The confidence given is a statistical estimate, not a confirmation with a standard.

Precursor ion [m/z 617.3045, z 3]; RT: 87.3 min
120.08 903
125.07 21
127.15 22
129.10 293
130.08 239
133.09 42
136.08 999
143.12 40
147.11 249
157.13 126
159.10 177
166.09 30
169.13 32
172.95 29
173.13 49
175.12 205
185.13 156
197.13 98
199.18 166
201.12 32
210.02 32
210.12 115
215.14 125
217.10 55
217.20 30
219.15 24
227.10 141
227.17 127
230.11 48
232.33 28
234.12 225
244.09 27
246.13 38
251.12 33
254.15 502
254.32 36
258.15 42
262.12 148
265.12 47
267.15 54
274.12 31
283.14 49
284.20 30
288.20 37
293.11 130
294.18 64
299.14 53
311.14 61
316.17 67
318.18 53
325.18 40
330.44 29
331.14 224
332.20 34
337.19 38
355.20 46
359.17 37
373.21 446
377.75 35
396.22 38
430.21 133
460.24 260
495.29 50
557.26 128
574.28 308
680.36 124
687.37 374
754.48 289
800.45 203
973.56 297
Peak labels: y1 +K 147.11, y3 +PE 373.21, y4 +S 460.24, y5 +N 574.28, y6 +L 687.37, y7 +I 800.45, b2 +NF 262.12, y1-H2O 129.10, y2-H2O 258.15, y3-H2O 355.20, y5-NH3 557.26, b3-H2O 331.14, b4-H2O 430.21, a2 234.12, internal IL-CO 199.18, internal PE 227.10, internal IL 227.17, internal YE-CO 265.12, internal FY-CO 283.14, internal YE 293.11, internal FY 311.14, imm. F 120.08, imm. Y 136.08
Top hit: NFSVFYYEILNSPEK, high, 99%
Modified residues: none
Formula: C88H124N18O26
Calculated mass: 1848.8934 Da
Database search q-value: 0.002
Precursor neutral mass: 1848.892 Da
Residues whose order the peaks leave open: N1-F2, S3-E8, P13-E14

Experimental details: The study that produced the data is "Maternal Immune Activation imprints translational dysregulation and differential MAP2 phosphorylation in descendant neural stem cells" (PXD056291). The sample under study is from Mus musculus. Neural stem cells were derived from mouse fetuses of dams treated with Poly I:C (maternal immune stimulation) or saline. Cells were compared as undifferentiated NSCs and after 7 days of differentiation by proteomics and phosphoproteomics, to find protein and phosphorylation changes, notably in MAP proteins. Sample details: material: neural stem cell line from fetal forebrain. Protease: trypsin. The instrument in this experiment was Q Exactive.